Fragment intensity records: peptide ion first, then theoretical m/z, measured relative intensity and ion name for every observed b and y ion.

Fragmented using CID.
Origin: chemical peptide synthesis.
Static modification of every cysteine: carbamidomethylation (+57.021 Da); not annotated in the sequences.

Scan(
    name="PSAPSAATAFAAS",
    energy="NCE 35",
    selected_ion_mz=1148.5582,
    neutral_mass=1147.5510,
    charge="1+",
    msms={440.214: (200, "b5"), 511.251: (400, "b6"), 567.277: (100, "y6"), 582.288: (1400, "b7"), 683.336: (700, "b8"), 709.352: (100, "y8"), 754.373: (1999, "b9"), 796.384: (200, "y9"), 893.436: (3701, "y10"), 901.441: (3701, "b10"), 964.473: (1600, "y11"), 972.479: (6601, "b11"), 1043.516: (9999, "b12")}
)

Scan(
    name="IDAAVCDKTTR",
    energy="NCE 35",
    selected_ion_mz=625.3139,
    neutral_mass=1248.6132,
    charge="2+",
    msms={229.118: (600, "b2"), 276.167: (300, "y2"), 300.155: (1100, "b3"), 371.193: (900, "b4"), 377.214: (800, "y3"), 390.687: (500, "y6²⁺"), 440.221: (1200, "y7²⁺"), 470.261: (900, "b5"), 475.740: (1600, "y8²⁺"), 487.734: (100, "b9²⁺"), 505.309: (2400, "y4"), 511.258: (9999, "y9²⁺"), 568.772: (3601, "y10²⁺"), 620.336: (700, "y5"), 745.319: (700, "b7"), 780.367: (5800, "y6"), 873.413: (200, "b8"), 879.435: (2500, "y7"), 950.472: (800, "y8"), 974.461: (300, "b9"), 1021.510: (500, "y9"), 1075.509: (300, "b10")}
)

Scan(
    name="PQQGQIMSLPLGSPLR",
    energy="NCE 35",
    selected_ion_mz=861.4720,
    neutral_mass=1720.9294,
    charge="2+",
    msms={354.177: (700, "b3"), 385.256: (700, "y3"), 411.199: (100, "b4"), 472.288: (300, "y4"), 529.309: (900, "y5"), 539.257: (900, "b5"), 642.393: (200, "y6"), 652.341: (1300, "b6"), 739.446: (9999, "y7"), 748.916: (700, "y14²⁺"), 783.382: (1000, "b7"), 812.946: (300, "y15²⁺"), 852.530: (5600, "y8"), 870.414: (200, "b8"), 939.562: (3899, "y9"), 983.498: (1999, "b9"), 1070.603: (4699, "y10"), 1183.687: (2700, "y11"), 1193.635: (300, "b11"), 1250.656: (200, "b12"), 1311.745: (500, "y12"), 1337.688: (400, "b13"), 1368.767: (1800, "y13"), 1496.825: (1200, "y14"), 1547.825: (200, "b15")}
)

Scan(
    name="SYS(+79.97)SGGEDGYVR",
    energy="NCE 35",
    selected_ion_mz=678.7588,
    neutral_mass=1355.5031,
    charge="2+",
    msms={251.103: (2400, "b2"), 274.187: (1400, "y2"), 369.674: (100, "y6²⁺"), 418.101: (1000, "b3"), 426.696: (200, "y8²⁺"), 437.251: (1100, "y3"), 470.212: (400, "y9²⁺"), 494.272: (3100, "y4"), 505.133: (9999, "b4"), 553.711: (1200, "y10²⁺"), 562.154: (600, "b5"), 609.299: (3701, "y5"), 619.176: (1200, "b6"), 635.243: (1400, "y11²⁺"), 738.342: (900, "y6"), 748.219: (600, "b7"), 795.363: (3100, "y7"), 852.385: (5698, "y8"), 863.245: (1200, "b8"), 920.267: (200, "b9"), 939.417: (3899, "y9"), 1083.330: (1899, "b10"), 1106.415: (5400, "y10"), 1182.399: (800, "b11")}
)

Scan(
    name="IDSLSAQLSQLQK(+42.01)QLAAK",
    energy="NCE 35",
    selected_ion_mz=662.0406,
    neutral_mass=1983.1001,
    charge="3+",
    msms={201.639: (100, "y4²⁺"), 218.150: (1999, "y2"), 229.118: (1000, "b2"), 289.187: (2199, "y3"), 316.150: (500, "b3"), 350.721: (700, "y6²⁺"), 402.271: (2099, "y4"), 429.234: (800, "b4"), 471.293: (2199, "y8²⁺"), 516.266: (700, "b5"), 530.330: (6000, "y5"), 535.322: (1100, "y9²⁺"), 578.838: (8197, "y10²⁺"), 587.304: (2400, "b6"), 635.380: (9999, "y11²⁺"), 699.409: (3798, "y12²⁺"), 700.435: (3999, "y6"), 715.362: (3100, "b7"), 727.896: (3899, "b13²⁺"), 734.928: (3000, "y13²⁺"), 778.444: (5200, "y14²⁺"), 791.925: (2800, "b14²⁺"), 828.446: (7201, "b8"), 834.986: (1300, "y15²⁺"), 848.467: (7499, "b15²⁺"), 878.502: (8798, "y16²⁺"), 883.986: (8998, "b16²⁺"), 915.478: (700, "b9"), 919.505: (6699, "b17²⁺"), 936.015: (2199, "y17²⁺"), 941.578: (1999, "y8"), 1043.537: (1400, "b10"), 1069.636: (700, "y9"), 1156.621: (1000, "b11"), 1269.753: (100, "y11"), 1284.679: (300, "b12"), 1454.785: (100, "b13")}
)

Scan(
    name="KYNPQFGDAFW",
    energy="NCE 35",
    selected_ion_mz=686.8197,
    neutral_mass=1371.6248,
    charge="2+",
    msms={205.097: (1800, "y1"), 292.166: (500, "b2"), 316.164: (100, "b5²⁺"), 352.166: (3100, "y2"), 389.698: (2600, "b6²⁺"), 406.208: (3701, "b3"), 423.203: (400, "y3"), 503.261: (300, "b4"), 511.241: (400, "b9²⁺"), 538.230: (900, "y4"), 584.775: (5200, "b10²⁺"), 595.251: (2199, "y5"), 631.320: (2900, "b5"), 742.320: (2700, "y6"), 778.388: (4799, "b6"), 835.410: (600, "b7"), 870.378: (200, "y7"), 950.437: (1600, "b8"), 967.431: (7499, "y8"), 1021.474: (4599, "b9"), 1081.474: (800, "y9"), 1168.542: (9999, "b10")}
)

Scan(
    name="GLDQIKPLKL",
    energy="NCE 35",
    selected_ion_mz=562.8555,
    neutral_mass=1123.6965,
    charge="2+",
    msms={171.113: (946, "b2"), 260.197: (2702, "y2"), 286.140: (2702, "b3"), 356.260: (135, "y6²⁺"), 373.281: (540, "y3"), 414.198: (3108, "b4"), 420.289: (1621, "y7²⁺"), 470.334: (8920, "y4"), 477.803: (8378, "y8²⁺"), 497.308: (4865, "b9²⁺"), 527.282: (7162, "b5"), 534.345: (3108, "y9²⁺"), 598.429: (9999, "y5"), 655.377: (676, "b6"), 711.513: (4594, "y6"), 752.430: (270, "b7"), 839.571: (1081, "y7"), 865.514: (9052, "b8"), 954.598: (2433, "y8"), 993.609: (946, "b9")}
)

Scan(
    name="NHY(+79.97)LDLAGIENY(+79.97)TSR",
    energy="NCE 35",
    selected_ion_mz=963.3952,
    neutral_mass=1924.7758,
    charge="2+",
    msms={363.199: (300, "y3"), 454.189: (100, "b7²⁺"), 481.703: (100, "y7²⁺"), 482.700: (200, "b8²⁺"), 495.139: (1800, "b3"), 510.213: (200, "y8²⁺"), 539.242: (400, "b9²⁺"), 545.732: (200, "y9²⁺"), 602.274: (500, "y10²⁺"), 603.763: (300, "b10²⁺"), 606.228: (1100, "y4"), 608.223: (1600, "b4"), 659.787: (500, "y11²⁺"), 660.785: (300, "b11²⁺"), 716.329: (700, "y12²⁺"), 720.271: (3100, "y5"), 723.250: (2700, "b5"), 782.299: (1400, "b12²⁺"), 832.823: (1500, "b13²⁺"), 836.334: (4299, "b6"), 837.844: (1200, "y13²⁺"), 849.314: (3401, "y6"), 876.339: (400, "b14²⁺"), 906.374: (4099, "y14²⁺"), 907.371: (6000, "b7"), 1019.419: (9999, "y8"), 1077.476: (2500, "b9"), 1090.456: (6899, "y9"), 1203.541: (5000, "y10"), 1206.519: (1999, "b10"), 1318.568: (3100, "y11"), 1320.562: (500, "b11"), 1431.652: (3100, "y12"), 1563.592: (500, "b12"), 1664.639: (100, "b13"), 1674.681: (1600, "y13"), 1751.671: (400, "b14")}
)

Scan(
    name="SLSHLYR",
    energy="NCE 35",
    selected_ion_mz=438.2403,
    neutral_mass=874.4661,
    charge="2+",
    msms={175.119: (500, "y1"), 201.123: (1300, "b2"), 288.155: (500, "b3"), 294.666: (2400, "y4²⁺"), 338.182: (9999, "y2"), 394.724: (800, "y6²⁺"), 425.214: (600, "b4"), 451.266: (2300, "y3"), 538.298: (800, "b5"), 588.325: (1899, "y4"), 675.357: (6601, "y5"), 701.362: (400, "b6")}
)